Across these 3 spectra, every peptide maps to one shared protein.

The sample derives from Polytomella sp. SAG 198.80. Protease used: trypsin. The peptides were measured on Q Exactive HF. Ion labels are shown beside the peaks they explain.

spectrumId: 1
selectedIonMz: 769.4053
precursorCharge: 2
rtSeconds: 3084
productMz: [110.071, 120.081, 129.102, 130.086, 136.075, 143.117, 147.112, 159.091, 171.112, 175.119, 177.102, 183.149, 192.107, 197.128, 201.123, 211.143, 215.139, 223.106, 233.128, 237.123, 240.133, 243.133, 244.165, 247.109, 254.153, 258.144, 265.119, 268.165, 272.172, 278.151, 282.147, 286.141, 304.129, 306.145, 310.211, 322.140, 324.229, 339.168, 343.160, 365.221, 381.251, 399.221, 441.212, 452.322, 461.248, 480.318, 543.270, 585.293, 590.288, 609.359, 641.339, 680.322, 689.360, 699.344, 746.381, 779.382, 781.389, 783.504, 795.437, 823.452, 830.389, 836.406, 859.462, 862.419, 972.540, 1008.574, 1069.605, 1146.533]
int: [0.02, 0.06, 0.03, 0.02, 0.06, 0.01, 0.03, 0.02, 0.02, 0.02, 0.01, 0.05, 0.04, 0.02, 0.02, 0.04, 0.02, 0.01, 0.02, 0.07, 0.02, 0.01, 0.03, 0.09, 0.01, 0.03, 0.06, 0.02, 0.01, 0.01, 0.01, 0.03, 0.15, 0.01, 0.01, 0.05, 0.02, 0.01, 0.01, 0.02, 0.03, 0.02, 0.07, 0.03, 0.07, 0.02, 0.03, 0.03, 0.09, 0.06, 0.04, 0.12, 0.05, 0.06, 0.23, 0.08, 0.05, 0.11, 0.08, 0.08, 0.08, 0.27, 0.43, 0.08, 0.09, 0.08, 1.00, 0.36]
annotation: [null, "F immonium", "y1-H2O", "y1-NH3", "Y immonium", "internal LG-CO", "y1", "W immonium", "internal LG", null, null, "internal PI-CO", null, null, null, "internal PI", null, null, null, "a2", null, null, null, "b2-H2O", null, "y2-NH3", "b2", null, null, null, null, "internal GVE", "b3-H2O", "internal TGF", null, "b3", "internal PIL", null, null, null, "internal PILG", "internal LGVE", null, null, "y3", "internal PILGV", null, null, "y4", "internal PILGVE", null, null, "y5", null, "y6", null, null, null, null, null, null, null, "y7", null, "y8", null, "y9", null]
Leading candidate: YTGFPILGVEWQK
Confidence in the match: very high

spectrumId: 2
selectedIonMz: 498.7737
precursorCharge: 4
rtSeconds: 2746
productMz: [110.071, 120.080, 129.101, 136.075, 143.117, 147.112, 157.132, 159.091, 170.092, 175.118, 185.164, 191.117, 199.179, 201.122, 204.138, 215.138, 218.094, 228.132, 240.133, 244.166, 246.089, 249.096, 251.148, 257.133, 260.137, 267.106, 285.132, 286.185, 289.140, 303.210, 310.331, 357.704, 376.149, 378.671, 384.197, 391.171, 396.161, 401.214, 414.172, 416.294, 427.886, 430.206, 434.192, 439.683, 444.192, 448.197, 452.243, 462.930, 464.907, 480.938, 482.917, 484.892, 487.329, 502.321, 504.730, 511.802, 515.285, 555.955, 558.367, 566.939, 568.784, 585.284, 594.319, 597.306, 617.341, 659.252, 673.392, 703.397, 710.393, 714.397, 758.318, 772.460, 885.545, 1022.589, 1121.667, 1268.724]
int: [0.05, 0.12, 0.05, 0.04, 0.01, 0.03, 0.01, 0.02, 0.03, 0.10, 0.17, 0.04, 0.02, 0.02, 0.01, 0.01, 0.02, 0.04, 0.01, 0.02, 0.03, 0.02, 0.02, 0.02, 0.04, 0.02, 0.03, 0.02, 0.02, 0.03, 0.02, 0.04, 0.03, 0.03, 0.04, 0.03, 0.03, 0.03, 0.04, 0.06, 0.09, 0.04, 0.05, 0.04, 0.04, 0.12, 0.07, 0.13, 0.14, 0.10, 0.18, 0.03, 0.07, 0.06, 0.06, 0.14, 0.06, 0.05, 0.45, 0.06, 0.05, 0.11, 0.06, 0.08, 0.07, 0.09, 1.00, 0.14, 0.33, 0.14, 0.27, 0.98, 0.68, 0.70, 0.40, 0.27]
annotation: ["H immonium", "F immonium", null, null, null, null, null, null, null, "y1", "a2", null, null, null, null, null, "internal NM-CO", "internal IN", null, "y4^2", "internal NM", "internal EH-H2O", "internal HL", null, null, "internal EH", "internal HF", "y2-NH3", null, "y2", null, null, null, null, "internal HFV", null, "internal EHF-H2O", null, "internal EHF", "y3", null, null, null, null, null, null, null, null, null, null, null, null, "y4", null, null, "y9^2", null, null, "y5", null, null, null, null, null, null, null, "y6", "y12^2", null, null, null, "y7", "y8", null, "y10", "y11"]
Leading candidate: VINMEHFVHLVDAAIKR
Confidence in the match: very high

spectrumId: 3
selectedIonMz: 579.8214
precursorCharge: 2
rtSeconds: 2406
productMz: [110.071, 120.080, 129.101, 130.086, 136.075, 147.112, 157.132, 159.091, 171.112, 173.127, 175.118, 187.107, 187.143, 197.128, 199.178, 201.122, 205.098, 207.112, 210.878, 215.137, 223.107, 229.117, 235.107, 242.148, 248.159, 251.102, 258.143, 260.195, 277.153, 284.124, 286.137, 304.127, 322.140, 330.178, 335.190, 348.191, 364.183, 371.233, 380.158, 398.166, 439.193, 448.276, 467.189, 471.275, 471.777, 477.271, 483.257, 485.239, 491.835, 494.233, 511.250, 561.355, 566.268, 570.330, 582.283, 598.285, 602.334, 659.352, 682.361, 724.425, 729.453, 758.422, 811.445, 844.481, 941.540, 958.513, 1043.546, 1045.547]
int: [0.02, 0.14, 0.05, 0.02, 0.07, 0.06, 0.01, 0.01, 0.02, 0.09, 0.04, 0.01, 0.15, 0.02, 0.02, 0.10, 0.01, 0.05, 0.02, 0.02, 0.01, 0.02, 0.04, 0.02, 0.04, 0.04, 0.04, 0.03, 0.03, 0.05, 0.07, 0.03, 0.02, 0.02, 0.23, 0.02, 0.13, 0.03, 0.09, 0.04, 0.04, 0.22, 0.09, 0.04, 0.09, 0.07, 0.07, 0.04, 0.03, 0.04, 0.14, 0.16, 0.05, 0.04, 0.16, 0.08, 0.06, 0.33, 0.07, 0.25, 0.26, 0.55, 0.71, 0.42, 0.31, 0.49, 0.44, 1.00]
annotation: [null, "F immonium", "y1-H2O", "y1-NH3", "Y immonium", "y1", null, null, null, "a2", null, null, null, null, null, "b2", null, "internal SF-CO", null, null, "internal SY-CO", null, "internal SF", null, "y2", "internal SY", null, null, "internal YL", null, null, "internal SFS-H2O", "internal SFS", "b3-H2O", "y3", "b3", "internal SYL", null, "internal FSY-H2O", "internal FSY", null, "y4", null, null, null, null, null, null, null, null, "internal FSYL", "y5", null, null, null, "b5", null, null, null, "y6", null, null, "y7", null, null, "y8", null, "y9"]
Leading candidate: ISFSYLISTK
Confidence in the match: very high

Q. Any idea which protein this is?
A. Protease Do-like PDZ domain-containing protein (PPAR00522_LOCUS5740, A0A7S0YCR3, Polytomella parva).

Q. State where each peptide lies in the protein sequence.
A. YTGFPILGVEWQK (327-339), ISFSYLISTK (401-410), VINMEHFVHLVDAAIKR (530-546).

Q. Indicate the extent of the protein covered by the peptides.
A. That is 40 of 571 residues, so 7%.